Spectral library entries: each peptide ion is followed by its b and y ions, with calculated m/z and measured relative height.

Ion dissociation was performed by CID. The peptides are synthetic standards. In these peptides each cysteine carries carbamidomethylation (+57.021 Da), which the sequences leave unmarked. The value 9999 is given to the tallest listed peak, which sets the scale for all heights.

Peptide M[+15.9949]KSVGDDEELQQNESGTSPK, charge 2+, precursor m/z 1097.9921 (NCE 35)
```text
[331.198 738] y3
[363.170 579] b3
[432.245 295] y4
[462.238 1009] b4
[489.267 1382] y5
[519.260 281] b5
[538.254 32] y10 2+
[576.299 3061] y6
[594.796 32] y11 2+
[634.286 3742] b6
[659.318 91] y12 2+
[705.341 1479] y7
[723.839 68] y13 2+
[745.825 71] b13 2+
[749.313 4401] b7
[781.352 44] y14 2+
[810.346 168] b14 2+
[819.384 4443] y8
[853.862 115] b15 2+
[867.377 292] y16 2+
[878.356 1498] b8
[882.373 80] b16 2+
[916.911 277] y17 2+
[932.897 194] b17 2+
[947.443 5663] y9
[976.413 407] b18 2+
[1007.399 2632] b9
[1024.474 1371] y19 2+
[1024.939 1371] b19 2+
[1075.501 8461] y10
[1120.483 2051] b10
[1188.585 6137] y11
[1248.541 2810] b11
[1317.628 4316] y12
[1376.600 1579] b12
[1446.671 9999] y13
[1490.643 1132] b13
[1561.698 8861] y14
[1619.685 1817] b14
[1676.725 1626] y15
[1706.717 807] b15
[1733.746 5410] y16
[1832.814 2095] y17
[1864.786 1010] b17
[1919.846 4204] y18
[1951.819 1124] b18
```

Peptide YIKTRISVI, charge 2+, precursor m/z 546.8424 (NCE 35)
```text
[231.170 449] y2
[277.155 1708] b2
[294.197 1] y5 2+
[318.202 82] y3
[331.703 133] b5 2+
[344.721 21] y6 2+
[388.245 362] b6 2+
[405.250 232] b3
[408.769 8227] y7 2+
[431.286 768] y4
[431.761 768] b7 2+
[465.311 1300] y8 2+
[481.295 5937] b8 2+
[506.297 361] b4
[587.388 1141] y5
[662.398 689] b5
[688.435 5864] y6
[775.482 964] b6
[816.530 9999] y7
[862.515 576] b7
[929.614 249] y8
[961.583 796] b8
```

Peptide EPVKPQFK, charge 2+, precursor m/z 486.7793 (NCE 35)
```text
[147.113 473] y1
[227.103 264] b2
[276.163 143] b5 2+
[294.181 684] y2
[324.197 521] y5 2+
[326.171 142] b3
[373.732 3625] y6 2+
[413.727 367] b7 2+
[422.240 8930] y3
[422.258 8930] y7 2+
[454.266 448] b4
[519.293 9999] y4
[551.319 37] b5
[647.388 2411] y5
[679.377 81] b6
[746.456 1059] y6
[826.446 908] b7
```

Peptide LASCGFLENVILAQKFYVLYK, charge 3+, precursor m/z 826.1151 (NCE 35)
```text
[272.160 492] b3
[310.176 209] y2
[343.200 107] y5 2+
[423.260 325] y3
[432.191 281] b4
[480.781 40] y7 2+
[489.213 104] b5
[522.329 304] y4
[580.329 748] y9 2+
[636.281 882] b6
[636.871 882] y10 2+
[685.392 136] y5
[693.413 724] y11 2+
[749.365 2147] b7
[799.969 2171] y13 2+
[832.460 436] y6
[878.408 287] b8
[896.477 110] b16 2+
[921.032 9999] y15 2+
[960.555 309] y7
[992.451 180] b9
[1084.085 116] b19 2+
[1088.614 266] y8
[1091.519 226] b10
[1159.651 231] y9
[1204.603 293] b11
[1272.735 443] y10
[1317.687 131] b12
[1385.819 185] y11
[1388.724 119] b13
[1484.888 121] y12
[1516.783 46] b14
```

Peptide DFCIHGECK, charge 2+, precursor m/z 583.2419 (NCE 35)
```text
[247.107 321] y4 2+
[263.103 589] b2
[307.143 3906] y2
[337.142 271] b5 2+
[372.179 178] y6 2+
[423.133 2741] b3
[430.174 710] b7 2+
[436.186 1899] y3
[452.194 3523] y7 2+
[493.208 3757] y4
[510.189 1288] b8 2+
[525.728 9999] y8 2+
[536.217 732] b4
[630.266 5082] y5
[673.276 2195] b5
[730.298 585] b6
[743.350 3427] y6
[859.340 3637] b7
[903.381 2849] y7
[1019.371 2384] b8
[1050.450 68] y8
```

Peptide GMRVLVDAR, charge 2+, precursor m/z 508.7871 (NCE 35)
```text
[175.119 304] y1
[189.069 15] b2
[246.156 7026] y2
[279.165 3] b5 2+
[287.171 6] y5 2+
[345.170 110] b3
[361.183 76] y3
[421.731 6] b8 2+
[444.239 87] b4
[460.251 111] y4
[480.276 246] y8 2+
[557.323 47] b5
[573.336 116] y5
[656.391 105] b6
[672.404 141] y6
[771.418 9999] b7
[828.505 5] y7
[842.455 183] b8
```

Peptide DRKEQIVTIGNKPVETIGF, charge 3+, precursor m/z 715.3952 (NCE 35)
```text
[223.108 550] y2
[265.140 41] b4 2+
[272.135 100] b2
[329.169 78] b5 2+
[336.192 490] y3
[385.711 305] b6 2+
[400.230 92] b3
[435.246 1551] b7 2+
[437.239 330] y4
[485.769 875] b8 2+
[529.273 582] b4
[531.285 110] y10 2+
[542.311 1836] b9 2+
[566.282 344] y5
[570.822 955] b10 2+
[587.827 286] y11 2+
[627.844 1086] b11 2+
[638.351 243] y12 2+
[657.331 234] b5
[665.350 61] y6
[687.885 278] y13 2+
[691.891 1662] b12 2+
[740.418 67] b13 2+
[744.427 54] y14 2+
[762.403 953] y7
[770.416 279] b6
[789.952 2185] b14 2+
[808.456 109] y15 2+
[854.473 3840] b15 2+
[869.484 762] b7
[890.498 305] y8
[904.997 9223] b16 2+
[961.539 9999] b17 2+
[970.532 234] b8
[990.050 4304] b18 2+
[1004.541 665] y9
[1015.076 26] y18 2+
[1061.563 1628] y10
[1083.616 377] b9
[1140.637 44] b10
[1174.647 327] y11
[1254.680 18] b11
[1275.694 475] y12
[1374.763 56] y13
[1382.775 24] b12
[1487.847 4] y14
```

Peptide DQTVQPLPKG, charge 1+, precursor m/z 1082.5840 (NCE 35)
```text
[301.187 284] y3
[345.140 218] b3
[414.271 339] y4
[444.209 533] b4
[511.324 9999] y5
[572.267 456] b5
[639.382 395] y6
[669.320 1179] b6
[738.451 1701] y7
[782.404 5414] b7
[839.499 1467] y8
[879.457 489] b8
[967.557 9164] y9
[1007.552 4162] b9
```

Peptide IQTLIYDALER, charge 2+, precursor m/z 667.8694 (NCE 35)
```text
[242.150 2235] b2
[302.158 13] y5 2+
[304.162 525] y2
[343.198 1378] b3
[417.246 606] y3
[440.232 111] y7 2+
[456.282 1355] b4
[488.283 956] y4
[547.298 129] y9 2+
[569.366 2141] b5
[603.310 2472] y5
[611.327 699] y10 2+
[732.429 740] b6
[766.373 9232] y6
[847.456 421] b7
[879.457 6049] y7
[918.493 309] b8
[992.541 3144] y8
[1031.577 486] b9
[1093.589 9999] y9
[1160.620 375] b10
[1221.647 44] y10
```

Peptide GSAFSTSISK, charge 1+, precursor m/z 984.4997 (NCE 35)
```text
[347.229 1561] y3
[363.166 7240] b4
[434.261 7695] y4
[450.198 2605] b5
[535.309 7685] y5
[551.246 3513] b6
[622.341 9999] y6
[638.278 2788] b7
[751.362 2759] b8
[769.409 7084] y7
[838.394 2561] b9
[840.446 4963] y8
[927.478 704] y9
```

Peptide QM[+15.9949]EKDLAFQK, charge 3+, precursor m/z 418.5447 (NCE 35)
```text
[147.113 843] y1
[211.624 617] y3 2+
[247.142 1092] y4 2+
[267.123 124] b4 2+
[275.171 612] y2
[276.101 1659] b2
[303.684 1257] y5 2+
[324.637 810] b5 2+
[361.198 696] y6 2+
[381.179 1830] b6 2+
[405.144 412] b3
[422.240 1230] y3
[425.245 359] y7 2+
[489.766 1979] y8 2+
[490.231 1979] b8 2+
[493.277 9999] y4
[533.239 337] b4
[554.261 1542] b9 2+
[563.284 1428] y9 2+
[606.361 1190] y5
[648.266 222] b5
[721.388 351] y6
[761.350 124] b6
[832.387 68] b7
[849.483 34] y7
```